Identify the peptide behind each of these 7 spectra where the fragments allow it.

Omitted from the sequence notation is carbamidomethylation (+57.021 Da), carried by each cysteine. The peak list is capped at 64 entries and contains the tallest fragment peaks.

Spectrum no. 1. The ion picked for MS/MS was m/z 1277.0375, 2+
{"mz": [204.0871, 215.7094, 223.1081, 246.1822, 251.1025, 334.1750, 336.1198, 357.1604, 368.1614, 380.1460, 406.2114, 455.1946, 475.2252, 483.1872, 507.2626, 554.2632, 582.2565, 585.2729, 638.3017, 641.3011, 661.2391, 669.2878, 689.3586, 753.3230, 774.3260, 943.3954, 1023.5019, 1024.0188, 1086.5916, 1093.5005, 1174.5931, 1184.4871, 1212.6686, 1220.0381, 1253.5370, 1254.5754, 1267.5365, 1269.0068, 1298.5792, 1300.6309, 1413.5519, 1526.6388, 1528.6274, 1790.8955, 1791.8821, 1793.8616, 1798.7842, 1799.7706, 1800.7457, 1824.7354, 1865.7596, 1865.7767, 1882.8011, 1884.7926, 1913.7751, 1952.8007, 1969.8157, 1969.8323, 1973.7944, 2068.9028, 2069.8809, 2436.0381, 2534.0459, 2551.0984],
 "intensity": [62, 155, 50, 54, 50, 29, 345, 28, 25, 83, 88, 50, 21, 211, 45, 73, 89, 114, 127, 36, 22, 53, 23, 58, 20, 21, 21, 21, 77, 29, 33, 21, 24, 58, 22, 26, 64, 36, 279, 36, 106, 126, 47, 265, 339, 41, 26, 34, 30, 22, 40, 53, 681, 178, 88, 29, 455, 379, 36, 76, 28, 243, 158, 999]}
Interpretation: DGYFVSPCVLDNCRDDMTCVK isolated at M+2 - firm
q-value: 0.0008; Order taken from the database: G2-Y3, P7-V9, C13-D15, V20-K21
Peak assignments: 1882.80: y15, 1969.82: y16, 336.12: b3, 2436.04: y20, 483.19: b4, 638.30: y5, 1526.64: y12, 585.27: internal-PCVLD, 1413.55: y11, 582.26: b5, 1913.78: b16, 406.21: y3, 2068.90: y17, 554.26: a5, 1267.54: precursor-17^2, 753.32: y6, 246.18: y2, 669.29: b6, 455.19: a4, 507.26: y4, 1865.76: y15-17, 1952.80: y16-17, 334.18: internal-FVS, 357.16: internal-PCV, 368.16: internal-GYF, 1253.54: b11, 1184.49: y9

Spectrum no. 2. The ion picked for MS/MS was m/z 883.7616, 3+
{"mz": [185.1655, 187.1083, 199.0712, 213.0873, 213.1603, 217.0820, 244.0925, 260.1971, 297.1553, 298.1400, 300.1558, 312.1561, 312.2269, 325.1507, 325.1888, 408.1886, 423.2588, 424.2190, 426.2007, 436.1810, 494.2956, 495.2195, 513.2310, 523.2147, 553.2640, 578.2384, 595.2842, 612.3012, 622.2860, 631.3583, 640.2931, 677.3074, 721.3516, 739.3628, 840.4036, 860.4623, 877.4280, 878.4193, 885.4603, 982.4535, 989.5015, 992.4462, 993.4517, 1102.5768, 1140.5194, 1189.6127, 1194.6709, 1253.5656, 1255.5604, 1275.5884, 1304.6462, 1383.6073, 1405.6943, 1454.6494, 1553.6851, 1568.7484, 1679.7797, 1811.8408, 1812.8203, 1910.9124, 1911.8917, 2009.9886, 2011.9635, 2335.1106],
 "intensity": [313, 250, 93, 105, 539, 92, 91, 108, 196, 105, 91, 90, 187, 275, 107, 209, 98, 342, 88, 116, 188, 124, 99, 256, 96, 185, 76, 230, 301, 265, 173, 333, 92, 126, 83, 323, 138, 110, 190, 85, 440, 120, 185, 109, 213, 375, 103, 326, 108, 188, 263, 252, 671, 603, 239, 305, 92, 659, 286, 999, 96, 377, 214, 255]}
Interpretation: VSEGN[Ammonia-loss]GLVVDQYTDSLETQHAYIK - fair
Peak assignments: 1910.91: y16, 1405.69: y12, 1811.84: y15, 213.16: internal-LV, 989.50: y8, 2009.99: y17, 1189.61: y10, 860.46: y7, 185.17: internal-LV-28, 1568.75: y13, 622.29: b7-18, 325.15: internal-GN[Ammonia-loss]GL, 631.36: y5, 1304.65: y11, 187.11: b2, 612.30: a7, 1275.59: y23^2, 494.30: y4, 312.23: internal-LVV, 640.29: b7, 739.36: b8, 1102.58: y9, 260.20: y2, 298.14: b3-18, 423.26: y3, 199.07: internal-SE-18, 217.08: internal-SE, 721.35: b8-18, 1679.78: y14-17, 244.09: internal-DQ, 840.40: y14-17^2

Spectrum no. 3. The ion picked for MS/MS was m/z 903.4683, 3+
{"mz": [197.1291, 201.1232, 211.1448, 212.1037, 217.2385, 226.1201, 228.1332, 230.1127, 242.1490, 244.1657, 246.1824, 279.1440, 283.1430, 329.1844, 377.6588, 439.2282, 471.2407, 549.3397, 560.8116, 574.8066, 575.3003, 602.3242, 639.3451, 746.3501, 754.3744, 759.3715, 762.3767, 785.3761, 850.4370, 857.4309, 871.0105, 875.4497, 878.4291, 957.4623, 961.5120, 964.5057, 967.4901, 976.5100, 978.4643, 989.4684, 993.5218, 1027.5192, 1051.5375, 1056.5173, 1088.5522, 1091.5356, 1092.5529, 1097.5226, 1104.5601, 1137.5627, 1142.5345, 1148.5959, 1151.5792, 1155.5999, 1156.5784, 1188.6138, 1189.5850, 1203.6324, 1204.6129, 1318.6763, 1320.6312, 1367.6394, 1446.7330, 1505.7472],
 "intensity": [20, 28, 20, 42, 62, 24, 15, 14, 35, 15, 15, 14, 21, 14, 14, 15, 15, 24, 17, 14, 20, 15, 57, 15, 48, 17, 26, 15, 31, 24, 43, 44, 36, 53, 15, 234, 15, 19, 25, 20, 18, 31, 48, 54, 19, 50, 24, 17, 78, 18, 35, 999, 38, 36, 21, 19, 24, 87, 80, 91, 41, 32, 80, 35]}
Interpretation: NPDPPQLITQVWGIPSPIDTVYTR isolated at M+1 - good
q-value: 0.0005; Protein: Proteoglycan 4b isoform X1 (prg4b, A0AC58I2W8); Order taken from the database: N1-P2, D3-L7, P17-I18, T20-V21, Y22-R24
Peak assignments: 1148.60: y10, 964.51: y8, 1318.68: y12, 1203.63: b11, 1446.73: b13, 1104.56: b10, 639.35: y5, 1051.54: y9, 754.37: y6, 875.45: b8, 212.10: b2, 242.15: internal-QL, 850.44: y7-17, 201.12: internal-TV, 762.38: b7, 549.34: internal-PPQLI, 226.12: internal-PQ, 211.14: internal-IP, 976.51: b9, 439.23: y3, 228.13: internal-QV, 574.81: y10^2, 230.11: internal-TQ

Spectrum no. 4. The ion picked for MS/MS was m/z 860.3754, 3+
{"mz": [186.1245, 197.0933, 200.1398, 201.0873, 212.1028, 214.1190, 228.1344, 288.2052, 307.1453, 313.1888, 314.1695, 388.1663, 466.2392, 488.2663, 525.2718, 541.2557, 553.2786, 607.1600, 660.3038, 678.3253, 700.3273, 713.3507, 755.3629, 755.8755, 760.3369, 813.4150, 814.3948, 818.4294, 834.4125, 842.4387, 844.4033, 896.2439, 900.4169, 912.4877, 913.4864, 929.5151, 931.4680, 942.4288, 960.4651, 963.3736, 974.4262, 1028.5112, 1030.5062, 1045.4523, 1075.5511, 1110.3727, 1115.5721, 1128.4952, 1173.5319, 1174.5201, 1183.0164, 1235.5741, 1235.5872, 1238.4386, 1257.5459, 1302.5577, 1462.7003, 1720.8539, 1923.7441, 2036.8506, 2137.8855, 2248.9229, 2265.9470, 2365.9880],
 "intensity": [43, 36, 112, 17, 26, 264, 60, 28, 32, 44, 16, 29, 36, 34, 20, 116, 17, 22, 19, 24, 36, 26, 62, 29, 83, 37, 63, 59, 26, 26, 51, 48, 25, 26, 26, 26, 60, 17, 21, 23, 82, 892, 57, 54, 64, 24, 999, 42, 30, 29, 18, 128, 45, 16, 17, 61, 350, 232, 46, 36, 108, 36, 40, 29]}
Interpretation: VNVQTLCECNCGDPPGVHPHCK isolated at M+1 - firm
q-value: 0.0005; Protein: Integrin beta (itgb2, E7FCN5); Order taken from the database: V1-N2, C7-D13, G16-V17, P19-H20, C21-K22
Peak assignments: 1028.51: y9, 214.12: b2, 541.26: y4, 2137.89: y18, 931.47: y8, 1923.74: y16, 313.19: b3, 186.12: a2, 2265.95: y19, 2036.85: y17, 2248.92: y19-17, 197.09: b2-17, 466.24: y8^2, 488.27: internal-PPGVH, 307.15: y2, 1174.52: y20-17^2, 834.41: y7, 678.33: y5, 525.27: b5-17, 1183.02: y20^2

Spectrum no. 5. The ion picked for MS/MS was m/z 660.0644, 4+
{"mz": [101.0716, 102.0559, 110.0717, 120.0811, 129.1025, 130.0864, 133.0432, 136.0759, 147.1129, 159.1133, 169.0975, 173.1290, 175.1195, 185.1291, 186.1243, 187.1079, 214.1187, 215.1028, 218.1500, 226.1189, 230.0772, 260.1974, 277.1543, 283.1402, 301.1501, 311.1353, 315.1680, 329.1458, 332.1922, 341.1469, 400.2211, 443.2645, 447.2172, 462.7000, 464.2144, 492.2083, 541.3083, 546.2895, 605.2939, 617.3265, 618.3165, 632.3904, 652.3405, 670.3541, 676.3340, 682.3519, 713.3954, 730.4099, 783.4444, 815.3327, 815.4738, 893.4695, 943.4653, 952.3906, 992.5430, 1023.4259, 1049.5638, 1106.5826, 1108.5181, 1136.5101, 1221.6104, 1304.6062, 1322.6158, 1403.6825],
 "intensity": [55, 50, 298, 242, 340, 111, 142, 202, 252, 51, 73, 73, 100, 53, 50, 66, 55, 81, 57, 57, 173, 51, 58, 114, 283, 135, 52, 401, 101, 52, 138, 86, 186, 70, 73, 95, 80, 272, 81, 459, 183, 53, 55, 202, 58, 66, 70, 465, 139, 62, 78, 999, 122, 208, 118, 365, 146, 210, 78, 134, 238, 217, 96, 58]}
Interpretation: FDSHEGAAHAIVSVN[Deamidated]GTCIEGHTVK - good
Protein: Cytotoxic granule-associated RNA-binding protein 1,-like (tia1l, Q7ZVM6); Order taken from the database: F1-A8, V12-S13, V14-T17, G21-V24
Peak assignments: 329.15: internal-EGAA, 1023.43: b10, 129.10: y1-18, 110.07: Imm-H, 147.11: y1, 120.08: Imm-F, 1304.61: b13-18, 952.39: b9, 670.35: y6, 133.04: Imm-C(cam), 783.44: y7, 1136.51: b11, 943.47: y8, 130.09: y1-17, 1322.62: b13, 541.31: y5, 1108.52: a11, 815.33: b8, 1403.68: b14-18, 652.34: y6-18, 102.06: Imm-E

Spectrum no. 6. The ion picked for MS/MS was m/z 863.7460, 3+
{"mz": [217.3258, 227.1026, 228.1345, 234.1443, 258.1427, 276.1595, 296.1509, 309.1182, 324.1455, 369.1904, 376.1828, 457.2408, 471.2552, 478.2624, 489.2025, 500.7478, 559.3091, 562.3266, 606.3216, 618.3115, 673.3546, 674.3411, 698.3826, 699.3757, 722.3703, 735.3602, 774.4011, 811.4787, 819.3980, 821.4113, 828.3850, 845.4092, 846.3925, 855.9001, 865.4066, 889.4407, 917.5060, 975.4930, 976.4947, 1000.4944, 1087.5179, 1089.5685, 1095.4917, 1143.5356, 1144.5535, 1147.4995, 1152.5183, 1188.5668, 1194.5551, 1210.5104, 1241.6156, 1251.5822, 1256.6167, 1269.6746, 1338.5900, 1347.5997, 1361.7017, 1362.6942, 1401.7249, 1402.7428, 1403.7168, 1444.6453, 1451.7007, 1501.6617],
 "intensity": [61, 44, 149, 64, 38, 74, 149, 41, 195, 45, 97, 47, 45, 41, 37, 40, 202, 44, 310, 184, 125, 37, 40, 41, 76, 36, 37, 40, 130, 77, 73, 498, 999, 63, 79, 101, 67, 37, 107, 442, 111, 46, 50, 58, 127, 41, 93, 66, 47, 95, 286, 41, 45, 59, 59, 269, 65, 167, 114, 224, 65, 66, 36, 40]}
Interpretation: QSQIQLIDDGGSSATSPETPDSGVAK isolated at M+1 - good
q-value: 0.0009; Protein: Dynactin subunit 1 (dctn1a, Q07DR3); Order taken from the database: Q1-I4, Q5-L6, D8-A14, P17-E18, P20-K26
Peak assignments: 1000.49: y10, 1241.62: y13-18, 673.35: y7, 1087.52: y11, 1188.57: y12, 457.24: b4, 500.75: y10^2, 698.38: b6, 811.48: b7, 774.40: y8

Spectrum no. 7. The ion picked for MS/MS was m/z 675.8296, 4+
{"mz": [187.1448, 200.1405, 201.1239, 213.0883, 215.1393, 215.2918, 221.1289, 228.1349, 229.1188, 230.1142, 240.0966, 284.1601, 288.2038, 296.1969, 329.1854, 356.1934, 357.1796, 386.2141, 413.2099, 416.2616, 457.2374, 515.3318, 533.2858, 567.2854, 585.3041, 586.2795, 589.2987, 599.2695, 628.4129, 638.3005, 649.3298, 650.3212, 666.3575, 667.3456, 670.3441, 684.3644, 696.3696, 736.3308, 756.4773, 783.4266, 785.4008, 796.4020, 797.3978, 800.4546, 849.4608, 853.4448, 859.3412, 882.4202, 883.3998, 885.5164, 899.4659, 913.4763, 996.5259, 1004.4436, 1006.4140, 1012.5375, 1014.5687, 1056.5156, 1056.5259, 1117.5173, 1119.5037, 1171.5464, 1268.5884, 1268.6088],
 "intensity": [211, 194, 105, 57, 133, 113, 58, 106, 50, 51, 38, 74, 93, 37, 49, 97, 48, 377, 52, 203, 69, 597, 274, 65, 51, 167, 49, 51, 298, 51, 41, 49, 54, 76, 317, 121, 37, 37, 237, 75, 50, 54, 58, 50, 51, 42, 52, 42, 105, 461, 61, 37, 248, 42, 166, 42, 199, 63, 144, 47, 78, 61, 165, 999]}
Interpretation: ITFTNEEFLVTLPDGSEIHFPNR with an aluminium ion in place of three protons (+23.958 Da); the site is not settled - good
Protein: Galectin (lgals2a, Q6TGN5)
Peak assignments: 1268.61: y11, 386.21: y3, 670.34: y5, 533.29: y4, 187.14: a2, 586.28: y10^2, 1006.41: b8, 1056.53: y9, 215.14: b2, 1119.50: b9, 783.43: y6, 1171.55: y10, 859.34: b7, 599.27: internal-PDGSEI

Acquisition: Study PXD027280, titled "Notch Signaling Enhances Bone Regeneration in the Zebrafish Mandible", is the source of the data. In terms of species, the sample is from Danio rerio. Digestion: trypsin. The peptides were measured on Q Exactive HF. Fragment peaks have been charge-reduced to 1+ wherever their charge could be determined.